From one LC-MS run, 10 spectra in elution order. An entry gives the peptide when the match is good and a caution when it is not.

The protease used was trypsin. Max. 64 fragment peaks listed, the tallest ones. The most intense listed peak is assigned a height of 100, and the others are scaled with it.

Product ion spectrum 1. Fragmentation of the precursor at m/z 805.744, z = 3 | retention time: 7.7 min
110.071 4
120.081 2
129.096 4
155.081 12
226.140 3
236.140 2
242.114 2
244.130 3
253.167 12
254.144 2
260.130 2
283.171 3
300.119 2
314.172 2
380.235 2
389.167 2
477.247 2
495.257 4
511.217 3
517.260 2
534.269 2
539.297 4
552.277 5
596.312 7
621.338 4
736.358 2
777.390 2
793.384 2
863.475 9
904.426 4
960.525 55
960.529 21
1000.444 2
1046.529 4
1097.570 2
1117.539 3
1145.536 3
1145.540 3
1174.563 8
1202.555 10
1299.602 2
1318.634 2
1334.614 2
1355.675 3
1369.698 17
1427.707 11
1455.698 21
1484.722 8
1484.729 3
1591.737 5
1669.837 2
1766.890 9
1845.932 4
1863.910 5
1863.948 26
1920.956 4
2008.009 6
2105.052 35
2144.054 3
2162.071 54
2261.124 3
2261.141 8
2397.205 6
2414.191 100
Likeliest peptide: GPVGPSGPPGKDGASGHPGPIGPP(ox)GPR
Estimated probability: 0.65
Other candidates: anything else (prob. 0.35)
Peak annotations:
110.071 4 imm(H)
120.081 2 none
129.096 4 none
155.081 12 b2
226.140 3 none
236.140 2 b3-H2O
242.114 2 internal-GPS
244.130 3 internal-KD
253.167 12 none
254.144 2 none
260.130 2 none
283.171 3 none
300.119 2 none
314.172 2 none
380.235 2 none
389.167 2 none
477.247 2 b6-H2O
495.257 4 b6
511.217 3 none
517.260 2 none
534.269 2 b7-H2O
539.297 4 y5
552.277 5 b7
596.312 7 y6
621.338 4 none
736.358 2 none
777.390 2 none
793.384 2 none
863.475 9 y9
904.426 4 none
960.525 55 y10
960.529 21 none
1000.444 2 none
1046.529 4 b12
1097.570 2 none
1117.539 3 none
1145.536 3 none
1145.540 3 none
1174.563 8 none
1202.555 10 none
1299.602 2 none
1318.634 2 b16
1334.614 2 none
1355.675 3 none
1369.698 17 y15
1427.707 11 a17
1455.698 21 b17
1484.722 8 y16
1484.729 3 none
1591.737 5 none
1669.837 2 y18
1766.890 9 y19
1845.932 4 y20-H2O
1863.910 5 none
1863.948 26 y20
1920.956 4 y21
2008.009 6 y22
2105.052 35 y23
2144.054 3 b25
2162.071 54 y24
2261.124 3 none
2261.141 8 y25
2397.205 6 none
2414.191 100 none

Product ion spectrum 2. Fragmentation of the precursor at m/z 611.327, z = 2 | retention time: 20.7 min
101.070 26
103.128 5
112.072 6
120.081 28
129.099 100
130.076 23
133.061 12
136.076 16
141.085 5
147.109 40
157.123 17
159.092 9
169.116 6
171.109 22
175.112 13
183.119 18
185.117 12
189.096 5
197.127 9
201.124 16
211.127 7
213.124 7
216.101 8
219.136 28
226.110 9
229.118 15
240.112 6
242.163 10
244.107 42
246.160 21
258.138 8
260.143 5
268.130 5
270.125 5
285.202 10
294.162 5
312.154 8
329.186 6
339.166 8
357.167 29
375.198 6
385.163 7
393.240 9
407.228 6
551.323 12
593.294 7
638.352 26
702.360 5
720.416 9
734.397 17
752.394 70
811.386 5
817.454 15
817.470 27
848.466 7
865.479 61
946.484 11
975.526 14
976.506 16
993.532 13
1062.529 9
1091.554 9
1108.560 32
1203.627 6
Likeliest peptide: LN(deam)QINSGTFVK
Estimated probability: 0.99
Other candidates: none
PTMs: deamidation on N2
Chemical formula: C54H88N14O18
Share of listed intensity explained: 35%
Order not fixed by the main ion series: G7-K11
Peak annotations:
101.070 26 imm(Q)
103.128 5 none
112.072 6 none
120.081 28 imm(F)
129.099 100 none
130.076 23 none
133.061 12 none
136.076 16 none
141.085 5 none
147.109 40 none
157.123 17 none
159.092 9 none
169.116 6 none
171.109 22 none
175.112 13 none
183.119 18 none
185.117 12 none
189.096 5 none
197.127 9 none
201.124 16 a2
211.127 7 none
213.124 7 none
216.101 8 none
219.136 28 none
226.110 9 none
229.118 15 b2
240.112 6 none
242.163 10 none
244.107 42 none
246.160 21 none
258.138 8 none
260.143 5 none
268.130 5 none
270.125 5 none
285.202 10 none
294.162 5 none
312.154 8 none
329.186 6 a3
339.166 8 b3-H2O
357.167 29 none
375.198 6 none
385.163 7 none
393.240 9 none
407.228 6 none
551.323 12 y5
593.294 7 none
638.352 26 y6
702.360 5 none
720.416 9 none
734.397 17 none
752.394 70 y7
811.386 5 b8-H2O
817.454 15 none
817.470 27 none
848.466 7 none
865.479 61 y8
946.484 11 none
975.526 14 y9-H2O
976.506 16 y9-NH3
993.532 13 y9
1062.529 9 none
1091.554 9 y10-NH3
1108.560 32 y10
1203.627 6 none

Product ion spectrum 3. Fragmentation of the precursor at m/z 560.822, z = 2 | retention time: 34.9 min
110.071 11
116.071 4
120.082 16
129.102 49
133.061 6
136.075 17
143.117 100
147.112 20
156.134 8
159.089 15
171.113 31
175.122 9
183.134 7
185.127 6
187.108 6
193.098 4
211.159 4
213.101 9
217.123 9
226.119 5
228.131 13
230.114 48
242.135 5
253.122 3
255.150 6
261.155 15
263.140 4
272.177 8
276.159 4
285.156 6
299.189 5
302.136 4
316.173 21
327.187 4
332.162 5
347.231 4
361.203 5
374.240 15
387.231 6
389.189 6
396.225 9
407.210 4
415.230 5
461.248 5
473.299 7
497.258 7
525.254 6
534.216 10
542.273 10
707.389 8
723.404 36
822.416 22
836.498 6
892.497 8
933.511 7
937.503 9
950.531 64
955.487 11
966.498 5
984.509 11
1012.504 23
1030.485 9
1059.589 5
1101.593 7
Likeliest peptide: AVGGIYSVLNK
Estimated probability: 0.99
Other candidates: none
PTMs: none
Chemical formula: C51H85N13O15
Share of listed intensity explained: 48%
Order not fixed by the main ion series: A1-V2, Y6-S7
Peak annotations:
110.071 11 none
116.071 4 none
120.082 16 none
129.102 49 y1-H2O
133.061 6 none
136.075 17 imm(Y)
143.117 100 a2
147.112 20 y1
156.134 8 none
159.089 15 none
171.113 31 b2
175.122 9 none
183.134 7 none
185.127 6 none
187.108 6 internal-SV
193.098 4 none
211.159 4 none
213.101 9 none
217.123 9 none
226.119 5 none
228.131 13 b3
230.114 48 none
242.135 5 none
253.122 3 none
255.150 6 none
261.155 15 y2
263.140 4 none
272.177 8 none
276.159 4 none
285.156 6 b4
299.189 5 none
302.136 4 none
316.173 21 none
327.187 4 none
332.162 5 none
347.231 4 none
361.203 5 none
374.240 15 y3
387.231 6 none
389.189 6 none
396.225 9 none
407.210 4 none
415.230 5 none
461.248 5 none
473.299 7 y4
497.258 7 none
525.254 6 none
534.216 10 none
542.273 10 none
707.389 8 none
723.404 36 y6
822.416 22 none
836.498 6 y7
892.497 8 none
933.511 7 y9-NH3
937.503 9 none
950.531 64 y9
955.487 11 none
966.498 5 none
984.509 11 none
1012.504 23 none
1030.485 9 none
1059.589 5 none
1101.593 7 none

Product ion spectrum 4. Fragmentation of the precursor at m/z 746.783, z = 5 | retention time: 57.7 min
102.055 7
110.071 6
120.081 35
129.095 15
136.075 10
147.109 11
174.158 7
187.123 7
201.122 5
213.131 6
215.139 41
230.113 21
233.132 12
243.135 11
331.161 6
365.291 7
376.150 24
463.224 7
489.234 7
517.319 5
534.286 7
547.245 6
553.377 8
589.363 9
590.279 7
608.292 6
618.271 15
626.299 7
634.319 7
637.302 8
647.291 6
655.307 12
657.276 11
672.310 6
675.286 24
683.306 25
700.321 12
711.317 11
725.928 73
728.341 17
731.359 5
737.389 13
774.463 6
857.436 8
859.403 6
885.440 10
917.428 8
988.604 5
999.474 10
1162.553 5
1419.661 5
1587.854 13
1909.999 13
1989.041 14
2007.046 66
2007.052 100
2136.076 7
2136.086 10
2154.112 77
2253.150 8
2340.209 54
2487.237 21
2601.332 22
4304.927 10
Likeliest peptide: EIPYDLEGPINFSVFPGHQGGPHNHTISALATALK at M+2
Estimated probability: 0.85
Other candidates: EIPYDLEGPIN(deam)FSVFPGHQGGPHNHTISALATALK at M+1 (prob. 0.05)
Deamidation and a 13C precursor both add about 1 Da.
PTMs: none
Chemical formula: C170H255N45O50
Share of listed intensity explained: 48%
Order not fixed by the main ion series: E1-I2, P3-D5, E7-G8, P9-I10, N11-F12, S13-V14, G17-Q19, G20-H25, T26-I27, S28-K35
Peak annotations (top candidate):
102.055 7 a1
110.071 6 imm(H)
120.081 35 imm(F)
129.095 15 none
136.075 10 imm(Y)
147.109 11 none
174.158 7 none
187.123 7 none
201.122 5 internal-IS
213.131 6 none
215.139 41 a2
230.113 21 none
233.132 12 none
243.135 11 b2
331.161 6 none
365.291 7 none
376.150 24 internal-PYD
463.224 7 none
489.234 7 internal-IPYD
517.319 5 none
534.286 7 none
547.245 6 none
553.377 8 none
589.363 9 none
590.279 7 a5
608.292 6 none
618.271 15 b5
626.299 7 none
634.319 7 none
637.302 8 none
647.291 6 none
655.307 12 none
657.276 11 none
672.310 6 none
675.286 24 none
683.306 25 none
700.321 12 none
711.317 11 none
725.928 73 none
728.341 17 none
731.359 5 b6
737.389 13 none
774.463 6 y8
857.436 8 none
859.403 6 none
885.440 10 none
917.428 8 b8
988.604 5 y10
999.474 10 none
1162.553 5 none
1419.661 5 none
1587.854 13 y16
1909.999 13 y19
1989.041 14 y20-H2O
2007.046 66 none
2007.052 100 y20
2136.076 7 none
2136.086 10 y21-H2O
2154.112 77 y21
2253.150 8 none
2340.209 54 y23
2487.237 21 none
2601.332 22 y25
4304.927 10 none

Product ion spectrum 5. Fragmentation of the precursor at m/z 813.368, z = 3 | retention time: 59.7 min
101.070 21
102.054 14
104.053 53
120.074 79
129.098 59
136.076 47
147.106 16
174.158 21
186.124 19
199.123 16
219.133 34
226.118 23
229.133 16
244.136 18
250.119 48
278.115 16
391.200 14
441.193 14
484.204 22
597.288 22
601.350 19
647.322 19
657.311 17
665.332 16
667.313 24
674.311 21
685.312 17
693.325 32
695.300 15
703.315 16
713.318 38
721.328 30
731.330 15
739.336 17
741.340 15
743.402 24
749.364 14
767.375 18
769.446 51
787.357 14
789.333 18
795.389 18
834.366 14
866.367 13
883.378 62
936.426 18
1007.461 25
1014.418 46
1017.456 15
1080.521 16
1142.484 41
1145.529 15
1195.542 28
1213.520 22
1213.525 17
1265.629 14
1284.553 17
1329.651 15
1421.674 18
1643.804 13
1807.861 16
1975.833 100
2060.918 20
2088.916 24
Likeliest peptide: APEGELGDNMQAAFDEGKDLMVT
Estimated probability: 0.99
Other candidates: none
PTMs: none
Chemical formula: C102H160N26O39S2
Share of listed intensity explained: 32%
Order not fixed by the main ion series: A1-E5, G7-N9, D15-D19, V22-T23
Peak annotations:
101.070 21 imm(Q)
102.054 14 y1-H2O
104.053 53 imm(M)
120.074 79 none
129.098 59 none
136.076 47 none
147.106 16 none
174.158 21 none
186.124 19 none
199.123 16 none
219.133 34 y2
226.118 23 none
229.133 16 none
244.136 18 none
250.119 48 none
278.115 16 none
391.200 14 none
441.193 14 none
484.204 22 b5
597.288 22 b6
601.350 19 none
647.322 19 none
657.311 17 none
665.332 16 none
667.313 24 none
674.311 21 none
685.312 17 none
693.325 32 none
695.300 15 none
703.315 16 none
713.318 38 none
721.328 30 none
731.330 15 none
739.336 17 none
741.340 15 none
743.402 24 none
749.364 14 none
767.375 18 none
769.446 51 none
787.357 14 none
789.333 18 none
795.389 18 none
834.366 14 none
866.367 13 none
883.378 62 b9
936.426 18 none
1007.461 25 y9
1014.418 46 b10
1017.456 15 none
1080.521 16 none
1142.484 41 b11
1145.529 15 none
1195.542 28 none
1213.520 22 b12
1213.525 17 none
1265.629 14 none
1284.553 17 b13
1329.651 15 none
1421.674 18 none
1643.804 13 none
1807.861 16 none
1975.833 100 b19
2060.918 20 a20
2088.916 24 b20

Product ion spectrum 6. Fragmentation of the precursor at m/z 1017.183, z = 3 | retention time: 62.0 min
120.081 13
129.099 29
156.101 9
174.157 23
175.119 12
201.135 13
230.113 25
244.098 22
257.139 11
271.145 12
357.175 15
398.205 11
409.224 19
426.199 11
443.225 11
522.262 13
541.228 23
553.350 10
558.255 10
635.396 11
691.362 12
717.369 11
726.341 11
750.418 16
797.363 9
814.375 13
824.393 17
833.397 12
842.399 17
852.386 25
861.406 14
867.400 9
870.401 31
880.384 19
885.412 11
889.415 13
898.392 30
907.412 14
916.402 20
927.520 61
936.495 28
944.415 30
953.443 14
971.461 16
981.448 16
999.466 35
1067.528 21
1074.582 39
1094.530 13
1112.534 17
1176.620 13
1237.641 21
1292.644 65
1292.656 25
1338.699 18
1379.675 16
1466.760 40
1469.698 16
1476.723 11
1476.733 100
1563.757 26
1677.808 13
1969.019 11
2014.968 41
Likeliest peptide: QTNVQGGEAGGITQQIGATYFPIEAIEQK at M+1
Estimated probability: 0.90
Other candidates: none
PTMs: none
Chemical formula: C133H210N36O46
Share of listed intensity explained: 30%
Order not fixed by the main ion series: Q1-T2, N3-V4, Q5-E8, T13-Q15, G17-A18, P22-I23, E24-K29
Peak annotations:
120.081 13 imm(F)
129.099 29 none
156.101 9 none
174.157 23 none
175.119 12 none
201.135 13 none
230.113 25 b2
244.098 22 none
257.139 11 none
271.145 12 none
357.175 15 none
398.205 11 none
409.224 19 none
426.199 11 b4-NH3
443.225 11 b4
522.262 13 none
541.228 23 none
553.350 10 none
558.255 10 none
635.396 11 none
691.362 12 none
717.369 11 y6
726.341 11 none
750.418 16 none
797.363 9 none
814.375 13 b8
824.393 17 none
833.397 12 none
842.399 17 none
852.386 25 none
861.406 14 none
867.400 9 b9-H2O
870.401 31 none
880.384 19 none
885.412 11 b9
889.415 13 none
898.392 30 none
907.412 14 none
916.402 20 none
927.520 61 y8
936.495 28 none
944.415 30 none
953.443 14 none
971.461 16 a11
981.448 16 b11-H2O
999.466 35 b11
1067.528 21 none
1074.582 39 y9
1094.530 13 b12-H2O
1112.534 17 b12
1176.620 13 none
1237.641 21 y10
1292.644 65 none
1292.656 25 none
1338.699 18 y11
1379.675 16 none
1466.760 40 y13
1469.698 16 b15
1476.723 11 none
1476.733 100 none
1563.757 26 none
1677.808 13 none
1969.019 11 none
2014.968 41 none

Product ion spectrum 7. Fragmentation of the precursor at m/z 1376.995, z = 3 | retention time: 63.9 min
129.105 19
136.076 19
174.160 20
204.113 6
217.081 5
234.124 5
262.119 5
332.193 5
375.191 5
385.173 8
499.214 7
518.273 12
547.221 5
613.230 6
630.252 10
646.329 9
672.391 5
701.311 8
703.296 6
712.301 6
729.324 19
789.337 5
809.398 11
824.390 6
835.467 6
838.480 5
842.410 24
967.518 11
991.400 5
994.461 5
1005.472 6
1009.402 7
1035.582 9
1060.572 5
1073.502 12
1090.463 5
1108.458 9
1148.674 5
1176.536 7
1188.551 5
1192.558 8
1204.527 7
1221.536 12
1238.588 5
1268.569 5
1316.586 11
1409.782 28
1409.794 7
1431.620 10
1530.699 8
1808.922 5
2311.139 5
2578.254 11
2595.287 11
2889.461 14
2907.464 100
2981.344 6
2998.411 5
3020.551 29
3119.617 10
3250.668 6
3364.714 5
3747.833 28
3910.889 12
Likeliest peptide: TDYPGTENMVIPTIVNAGGKEPLTVVDQDTYYQWQGK at M+1
Estimated probability: 0.90
Other candidates: none
PTMs: none
Chemical formula: C184H279N45O61S
Share of listed intensity explained: 51%
Order not fixed by the main ion series: T1-D2, Y3-E7, P12-V25, T30-Y31, Q35-K37
Peak annotations:
129.105 19 none
136.076 19 imm(Y)
174.160 20 none
204.113 6 none
217.081 5 b2
234.124 5 none
262.119 5 none
332.193 5 y3
375.191 5 none
385.173 8 internal-PGTE
499.214 7 internal-PGTEN
518.273 12 y4
547.221 5 none
613.230 6 none
630.252 10 internal-PGTENM
646.329 9 y5
672.391 5 none
701.311 8 none
703.296 6 none
712.301 6 none
729.324 19 none
789.337 5 none
809.398 11 y6
824.390 6 none
835.467 6 none
838.480 5 none
842.410 24 none
967.518 11 none
991.400 5 b9-H2O
994.461 5 none
1005.472 6 none
1009.402 7 b9
1035.582 9 none
1060.572 5 none
1073.502 12 y8
1090.463 5 b10-H2O
1108.458 9 b10
1148.674 5 none
1176.536 7 none
1188.551 5 y9
1192.558 8 none
1204.527 7 b11-NH3
1221.536 12 b11
1238.588 5 none
1268.569 5 none
1316.586 11 y10
1409.782 28 none
1409.794 7 none
1431.620 10 y11
1530.699 8 y12
1808.922 5 none
2311.139 5 none
2578.254 11 y23-H2O
2595.287 11 none
2889.461 14 y26-H2O
2907.464 100 y26
2981.344 6 none
2998.411 5 none
3020.551 29 y27
3119.617 10 y28
3250.668 6 y29
3364.714 5 y30
3747.833 28 none
3910.889 12 none

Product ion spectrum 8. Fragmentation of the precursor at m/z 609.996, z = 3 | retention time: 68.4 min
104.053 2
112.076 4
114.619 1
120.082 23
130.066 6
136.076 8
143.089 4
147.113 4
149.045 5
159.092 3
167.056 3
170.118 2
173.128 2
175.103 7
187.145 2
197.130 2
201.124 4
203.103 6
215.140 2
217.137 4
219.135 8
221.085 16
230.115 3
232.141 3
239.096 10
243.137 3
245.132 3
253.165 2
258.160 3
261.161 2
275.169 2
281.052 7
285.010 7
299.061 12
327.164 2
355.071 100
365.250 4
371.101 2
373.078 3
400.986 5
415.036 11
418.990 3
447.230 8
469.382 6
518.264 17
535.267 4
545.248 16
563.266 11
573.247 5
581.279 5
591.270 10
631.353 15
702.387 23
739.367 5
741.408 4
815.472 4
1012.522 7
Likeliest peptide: WVGGQELELIAIATNGR at M+1
Estimated probability: 0.90
Other candidates: none
PTMs: none
Chemical formula: C81H131N23O25
Share of listed intensity explained: 19%
Order not fixed by the main ion series: W1-L9, T14-N15, G16-R17
Peak annotations:
104.053 2 none
112.076 4 none
114.619 1 none
120.082 23 none
130.066 6 none
136.076 8 none
143.089 4 none
147.113 4 none
149.045 5 none
159.092 3 imm(W)
167.056 3 none
170.118 2 none
173.128 2 none
175.103 7 none
187.145 2 none
197.130 2 none
201.124 4 none
203.103 6 none
215.140 2 none
217.137 4 none
219.135 8 none
221.085 16 none
230.115 3 none
232.141 3 y2
239.096 10 none
243.137 3 none
245.132 3 none
253.165 2 none
258.160 3 a2
261.161 2 none
275.169 2 none
281.052 7 none
285.010 7 none
299.061 12 none
327.164 2 none
355.071 100 none
365.250 4 none
371.101 2 none
373.078 3 none
400.986 5 none
415.036 11 none
418.990 3 none
447.230 8 y4
469.382 6 none
518.264 17 y5
535.267 4 none
545.248 16 none
563.266 11 none
573.247 5 none
581.279 5 none
591.270 10 none
631.353 15 y6
702.387 23 y7
739.367 5 none
741.408 4 none
815.472 4 y8
1012.522 7 b9

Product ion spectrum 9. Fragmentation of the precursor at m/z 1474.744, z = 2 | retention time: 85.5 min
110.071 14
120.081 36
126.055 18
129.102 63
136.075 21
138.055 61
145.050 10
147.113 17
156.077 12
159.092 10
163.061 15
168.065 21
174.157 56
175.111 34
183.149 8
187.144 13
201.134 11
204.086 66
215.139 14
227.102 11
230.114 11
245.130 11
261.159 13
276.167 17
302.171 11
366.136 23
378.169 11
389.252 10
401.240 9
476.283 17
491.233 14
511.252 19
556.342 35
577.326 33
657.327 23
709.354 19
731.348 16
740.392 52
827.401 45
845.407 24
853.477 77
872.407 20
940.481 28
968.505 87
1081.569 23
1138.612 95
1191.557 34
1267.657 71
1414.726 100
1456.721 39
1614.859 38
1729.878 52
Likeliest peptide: TLSSSAQTSIEIDSLFEGIDLYTSITR at M+1
Estimated probability: 0.99
Other candidates: none
PTMs: none
Chemical formula: C128H207N31O48
Share of listed intensity explained: 51%
Order not fixed by the main ion series: T1-L2, S4-I12, S14-L15, G18-I19, T26-R27
Peak annotations:
110.071 14 none
120.081 36 imm(F)
126.055 18 none
129.102 63 none
136.075 21 imm(Y)
138.055 61 none
145.050 10 none
147.113 17 none
156.077 12 none
159.092 10 none
163.061 15 none
168.065 21 none
174.157 56 none
175.111 34 none
183.149 8 none
187.144 13 a2
201.134 11 none
204.086 66 none
215.139 14 b2
227.102 11 none
230.114 11 internal-QT
245.130 11 none
261.159 13 internal-LF
276.167 17 y2
302.171 11 b3
366.136 23 none
378.169 11 none
389.252 10 y3
401.240 9 none
476.283 17 y4
491.233 14 none
511.252 19 none
556.342 35 none
577.326 33 y5
657.327 23 b7-H2O
709.354 19 none
731.348 16 none
740.392 52 y6
827.401 45 none
845.407 24 b9-H2O
853.477 77 y7
872.407 20 none
940.481 28 none
968.505 87 y8
1081.569 23 none
1138.612 95 y10
1191.557 34 none
1267.657 71 y11
1414.726 100 y12
1456.721 39 none
1614.859 38 y14
1729.878 52 y15

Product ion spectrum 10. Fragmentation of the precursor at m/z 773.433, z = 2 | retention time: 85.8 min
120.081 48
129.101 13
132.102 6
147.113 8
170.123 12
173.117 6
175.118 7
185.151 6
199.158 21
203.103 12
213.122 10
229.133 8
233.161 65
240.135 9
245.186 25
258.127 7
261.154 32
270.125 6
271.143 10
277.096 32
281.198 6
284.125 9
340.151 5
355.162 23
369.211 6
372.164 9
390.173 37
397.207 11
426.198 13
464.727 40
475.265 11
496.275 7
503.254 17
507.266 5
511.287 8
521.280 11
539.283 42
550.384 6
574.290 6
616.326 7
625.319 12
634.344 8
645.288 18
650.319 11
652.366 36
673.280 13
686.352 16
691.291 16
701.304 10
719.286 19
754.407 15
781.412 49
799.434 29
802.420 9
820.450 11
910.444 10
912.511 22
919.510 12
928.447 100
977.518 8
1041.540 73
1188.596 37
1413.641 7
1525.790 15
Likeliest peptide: FLPAADALLEM(ox)IIL
Estimated probability: 0.85
Other candidates: anything else (prob. 0.15)
PTMs: oxidation on M11
Chemical formula: C73H120N14O20S
Share of listed intensity explained: 25%
Order not fixed by the main ion series: F1-A7, E10-M11
Peak annotations:
120.081 48 imm(F)
129.101 13 none
132.102 6 y1
147.113 8 none
170.123 12 none
173.117 6 none
175.118 7 none
185.151 6 none
199.158 21 none
203.103 12 none
213.122 10 none
229.133 8 none
233.161 65 none
240.135 9 internal-PAA
245.186 25 y2
258.127 7 none
261.154 32 none
270.125 6 none
271.143 10 none
277.096 32 none
281.198 6 none
284.125 9 none
340.151 5 none
355.162 23 internal-PAAD
369.211 6 none
372.164 9 none
390.173 37 none
397.207 11 none
426.198 13 internal-PAADA
464.727 40 none
475.265 11 none
496.275 7 none
503.254 17 internal-LLEM(ox)
507.266 5 none
511.287 8 none
521.280 11 none
539.283 42 internal-PAADAL
550.384 6 none
574.290 6 none
616.326 7 none
625.319 12 none
634.344 8 y5
645.288 18 none
650.319 11 none
652.366 36 none
673.280 13 none
686.352 16 b7
691.291 16 none
701.304 10 none
719.286 19 none
754.407 15 none
781.412 49 none
799.434 29 b8
802.420 9 none
820.450 11 none
910.444 10 none
912.511 22 b9
919.510 12 none
928.447 100 none
977.518 8 none
1041.540 73 none
1188.596 37 b11
1413.641 7 none
1525.790 15 none